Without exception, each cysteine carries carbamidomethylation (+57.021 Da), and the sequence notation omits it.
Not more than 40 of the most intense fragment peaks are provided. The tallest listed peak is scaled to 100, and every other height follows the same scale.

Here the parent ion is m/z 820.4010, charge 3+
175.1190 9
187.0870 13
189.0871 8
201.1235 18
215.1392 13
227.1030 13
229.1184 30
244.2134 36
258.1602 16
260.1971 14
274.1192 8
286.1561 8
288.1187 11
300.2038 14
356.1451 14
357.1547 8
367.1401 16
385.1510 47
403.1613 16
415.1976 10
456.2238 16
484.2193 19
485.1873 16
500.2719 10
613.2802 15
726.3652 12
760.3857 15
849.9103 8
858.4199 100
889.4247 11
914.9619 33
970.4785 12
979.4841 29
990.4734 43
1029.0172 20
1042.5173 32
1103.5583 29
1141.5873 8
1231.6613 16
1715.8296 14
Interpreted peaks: [(260.20, "y2 +LK"), (760.39, "y6"), (889.42, "y7 +E"), (990.47, "y8 +T"), (1103.56, "y9 +I"), (1231.66, "y10 +K"), (1715.83, "y14"), (858.42, "y14 2+"), (914.96, "y15 2+ +L"), (979.48, "y16 2+ +E"), (1029.02, "y17 2+ +V"), (403.16, "b3 +ESW"), (500.27, "y4-NH3"), (849.91, "y14-NH3 2+"), (970.48, "y16-H2O 2+"), (385.15, "b3-H2O"), (484.22, "b4-H2O"), (189.09, "a2"), (201.12, "int. VE-CO"), (215.14, "int. IT"), (227.10, "int. PE"), (229.12, "int. VE"), (258.16, "int. WV-CO"), (274.12, "int. SW"), (286.16, "int. WV"), (356.15, "int. PEE"), (415.20, "int. WVE"), (485.19, "int. PEEE"), (613.28, "int. PEEEK"), (726.37, "int. PEEEKI")]
ID: ESWVELPEEEKITEENQELK (confidence 99%)
PTMs: none
Elemental formula: C107H167N25O41
Mass error: +2.5 ppm
Backbone bonds with an ion: 10 of 19
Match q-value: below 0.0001
Species: Entamoeba histolytica
Observed mass: 2458.181 Da
Order taken from the database: E1-W3, P7-E10, E15-E18, L19-K20

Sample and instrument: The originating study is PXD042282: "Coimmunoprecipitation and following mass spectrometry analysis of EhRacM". Source species: Entamoeba histolytica HM-1:IMSS. The sample: strain: HM-1:IMSS; material: trophozoites; genotype: HA-EhRacM overexpression; treatment: DSP crosslinking; medium: BIS medium; extract: anti-HA co-immunoprecipitation eluate. The proteins underwent trypsin digestion. MS/MS acquired on Orbitrap Fusion Lumos.